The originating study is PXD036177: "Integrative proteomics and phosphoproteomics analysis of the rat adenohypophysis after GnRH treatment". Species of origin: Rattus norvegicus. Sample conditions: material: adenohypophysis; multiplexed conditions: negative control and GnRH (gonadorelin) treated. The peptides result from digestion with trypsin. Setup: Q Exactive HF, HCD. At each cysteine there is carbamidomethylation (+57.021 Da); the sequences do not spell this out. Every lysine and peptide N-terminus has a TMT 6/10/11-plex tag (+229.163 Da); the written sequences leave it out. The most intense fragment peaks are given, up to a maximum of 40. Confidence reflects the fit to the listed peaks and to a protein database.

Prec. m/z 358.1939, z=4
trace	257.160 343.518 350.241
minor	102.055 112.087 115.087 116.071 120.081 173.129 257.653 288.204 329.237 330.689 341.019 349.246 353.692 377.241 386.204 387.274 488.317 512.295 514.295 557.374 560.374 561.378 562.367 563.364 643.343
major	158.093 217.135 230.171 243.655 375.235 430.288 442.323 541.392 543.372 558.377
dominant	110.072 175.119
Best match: FHEQFHSLR - 0.99
Modifications: only the fixed ones
Elemental formula: C63[13C]4H97N18[15N]O16
Theoretical neutral mass: 1428.7465 Da
Explained intensity: 55%
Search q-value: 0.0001
Measured neutral mass: 1428.746 Da
Order not shown by the fragments: none
What each peak is:
102.055 → Imm-E
110.072 → Imm-H
112.087 → Imm-R-NH3
120.081 → Imm-F
158.093 → y1-NH3+
175.119 → y1+
230.171 → tag ion
257.653 → b2++
288.204 → y2+
349.246 → a1+
353.692 → prec-H2O++++
375.235 → y3+
377.241 → b1+
386.204 → b4++
512.295 → y4+
514.295 → b2+
643.343 → b3+